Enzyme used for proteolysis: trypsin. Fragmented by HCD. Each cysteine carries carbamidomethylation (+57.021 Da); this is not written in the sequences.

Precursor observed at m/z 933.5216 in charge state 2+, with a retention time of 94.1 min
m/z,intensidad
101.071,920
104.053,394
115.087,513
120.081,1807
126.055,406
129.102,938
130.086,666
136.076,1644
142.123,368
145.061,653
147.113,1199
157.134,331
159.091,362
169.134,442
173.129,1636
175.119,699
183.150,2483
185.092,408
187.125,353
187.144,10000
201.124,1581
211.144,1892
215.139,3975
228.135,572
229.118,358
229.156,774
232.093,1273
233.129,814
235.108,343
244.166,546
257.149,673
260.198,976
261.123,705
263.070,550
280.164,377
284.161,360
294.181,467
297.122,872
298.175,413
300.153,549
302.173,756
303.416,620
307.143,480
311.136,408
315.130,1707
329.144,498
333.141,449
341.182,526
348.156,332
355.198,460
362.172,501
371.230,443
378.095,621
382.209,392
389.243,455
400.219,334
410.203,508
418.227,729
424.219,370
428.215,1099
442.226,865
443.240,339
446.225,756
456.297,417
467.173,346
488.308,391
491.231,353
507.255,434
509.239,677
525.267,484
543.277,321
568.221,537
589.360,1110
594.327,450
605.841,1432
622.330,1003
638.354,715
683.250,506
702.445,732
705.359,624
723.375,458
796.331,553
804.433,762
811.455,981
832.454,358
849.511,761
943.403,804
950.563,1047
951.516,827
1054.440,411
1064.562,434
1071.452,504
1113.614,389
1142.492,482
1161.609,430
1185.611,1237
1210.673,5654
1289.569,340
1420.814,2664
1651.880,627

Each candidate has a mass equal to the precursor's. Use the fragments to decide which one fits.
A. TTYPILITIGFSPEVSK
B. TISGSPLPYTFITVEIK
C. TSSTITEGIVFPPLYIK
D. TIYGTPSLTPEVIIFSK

Pick B, TISGSPLPYTFITVEIK.

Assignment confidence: very strong, 99%
Peaks accounted for: a2 = 187.144, y10 = 1210.673, b2 = 215.139, y12 = 1420.814, PL-CO internal = 183.150, PL internal = 211.144, imm. F = 120.081, imm. Y = 136.076, IS-CO internal = 173.129, IS internal = 201.124, y10^2 = 605.841, SGS internal = 232.093, y1 = 147.113, y5 = 589.360, b5-H2O = 428.215, y8 = 950.563, y2 = 260.198, y1-H2O = 129.102, PY-CO internal = 233.129, y7 = 849.511, b3 = 302.173, b5 = 446.225, y6 = 702.445, a5 = 418.227, b7-H2O = 638.354, PY internal = 261.123, PYTF internal = 509.239, y1-NH3 = 130.086, SG internal = 145.061, y15 = 1651.880, b4-H2O = 341.182, PYT internal = 362.172, SGSP internal = 329.144, b6-H2O = 525.267, GSPL internal = 355.198, PYTFIT internal = 723.375, y3 = 389.243, y3-H2O = 371.230, SPL internal = 298.175, SP internal = 185.092, y4 = 488.308, y9 = 1113.614, SPL-H2O internal = 280.164, b3-H2O = 284.161, VE internal = 229.118, b6 = 543.277